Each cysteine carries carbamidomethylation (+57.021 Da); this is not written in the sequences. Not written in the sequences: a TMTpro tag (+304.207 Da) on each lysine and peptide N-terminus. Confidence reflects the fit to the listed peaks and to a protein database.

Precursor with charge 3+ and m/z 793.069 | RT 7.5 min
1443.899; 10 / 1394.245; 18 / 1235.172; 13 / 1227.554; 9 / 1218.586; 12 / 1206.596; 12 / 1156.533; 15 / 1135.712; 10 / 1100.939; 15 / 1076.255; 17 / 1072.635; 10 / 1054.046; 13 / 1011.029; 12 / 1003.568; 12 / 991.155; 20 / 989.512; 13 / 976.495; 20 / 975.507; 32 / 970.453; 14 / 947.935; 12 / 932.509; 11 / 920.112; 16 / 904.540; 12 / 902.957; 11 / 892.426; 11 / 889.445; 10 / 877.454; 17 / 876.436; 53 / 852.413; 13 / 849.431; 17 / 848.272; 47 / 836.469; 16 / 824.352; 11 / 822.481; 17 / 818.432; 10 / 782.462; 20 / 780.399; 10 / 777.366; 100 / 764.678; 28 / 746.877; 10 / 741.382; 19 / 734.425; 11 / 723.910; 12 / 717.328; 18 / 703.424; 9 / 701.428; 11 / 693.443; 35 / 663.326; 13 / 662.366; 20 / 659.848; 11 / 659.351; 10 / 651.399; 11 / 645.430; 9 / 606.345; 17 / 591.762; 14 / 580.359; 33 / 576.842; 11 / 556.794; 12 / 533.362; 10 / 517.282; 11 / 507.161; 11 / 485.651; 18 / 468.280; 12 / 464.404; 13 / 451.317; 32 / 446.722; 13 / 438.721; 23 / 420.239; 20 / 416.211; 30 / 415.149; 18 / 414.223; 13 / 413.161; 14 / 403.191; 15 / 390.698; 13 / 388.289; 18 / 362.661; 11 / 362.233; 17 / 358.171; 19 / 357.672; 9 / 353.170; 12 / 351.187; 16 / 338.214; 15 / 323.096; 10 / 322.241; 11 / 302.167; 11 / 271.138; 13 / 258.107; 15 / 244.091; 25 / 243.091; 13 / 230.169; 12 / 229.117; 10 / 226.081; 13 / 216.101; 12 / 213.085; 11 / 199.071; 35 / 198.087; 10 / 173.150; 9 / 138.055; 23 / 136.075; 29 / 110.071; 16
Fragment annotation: 136.075 immonium Y, 420.239 b1, 451.317 y1, 580.359 y2, 663.326 b3, 693.443 y3, 777.366 b4, 822.481 y4, 849.431 y12-NH3^2, 876.436 b5, 975.507 b6, 1218.586 b8
Candidates, best first:
- DNENVVNEYSSELEK 99%
Share of listed intensity explained: 24%; Bond coverage: 10 of 14; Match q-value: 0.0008; Measured neutral mass: 2376.185 Da; Order taken from the database: N2-E3, N7-E8, Y9-S11

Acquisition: The sample analysed here came from Homo sapiens. Digested with trypsin. The instrument in this experiment was Orbitrap Astral; ions were fragmented by HCD.